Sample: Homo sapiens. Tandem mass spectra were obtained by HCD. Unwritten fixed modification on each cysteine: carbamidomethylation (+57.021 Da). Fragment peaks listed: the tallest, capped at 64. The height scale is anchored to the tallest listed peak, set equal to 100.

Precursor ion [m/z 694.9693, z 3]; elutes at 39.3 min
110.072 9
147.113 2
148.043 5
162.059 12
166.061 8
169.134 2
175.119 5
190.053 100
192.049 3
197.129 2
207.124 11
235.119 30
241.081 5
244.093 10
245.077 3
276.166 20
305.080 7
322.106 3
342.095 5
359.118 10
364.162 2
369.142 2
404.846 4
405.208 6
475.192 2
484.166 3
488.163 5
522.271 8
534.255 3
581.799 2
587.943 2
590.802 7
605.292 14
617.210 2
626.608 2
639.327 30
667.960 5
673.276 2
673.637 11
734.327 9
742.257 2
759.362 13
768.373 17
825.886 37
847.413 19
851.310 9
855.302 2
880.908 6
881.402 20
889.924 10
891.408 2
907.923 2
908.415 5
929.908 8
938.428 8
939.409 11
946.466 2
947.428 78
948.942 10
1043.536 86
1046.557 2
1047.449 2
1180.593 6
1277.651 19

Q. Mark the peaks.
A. y1 +R (175.12); y2 +T (276.17); y3 +E (405.21); y4 +E (534.26); y5 +A (605.29); y6 +E (734.33); y7 +L (847.41); y9 +PV (1043.54); y9++ (522.27); y10 +H (1180.59); y10++ (590.80); y11 +P (1277.65); y11++ (639.33); y13++ +EE (768.37); y14++ +D (825.89); y15++ +Q (889.92); y16++ +D (947.43); b1 +[+42.0106]-M[+15.9949] (190.05); b2 +D (305.08); y10-H2O++ (581.80); y13-H2O++ (759.36); y15-H2O++ (880.91); y15-NH3++ (881.40); y16-H2O++ (938.43); b2-CH4SO (241.08); b3-CH4SO (369.14); b4-CH4SO (484.17); b6-CH4SO (742.26); a1 (162.06); parent-CH4SO+++ (673.64); internal-PV-CO (169.13); internal-PV (197.13); internal-PH-CO (207.12); internal-PH (235.12); internal-DQ (244.09); internal-DE (245.08); internal-DQD (359.12); internal-EPH (364.16); internal-DQDE (488.16); imm(H) (110.07)

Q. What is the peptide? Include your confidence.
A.
1) [+42.0106]-M[+15.9949]DQDEEPHPVLEAEETR (confidence 0.99)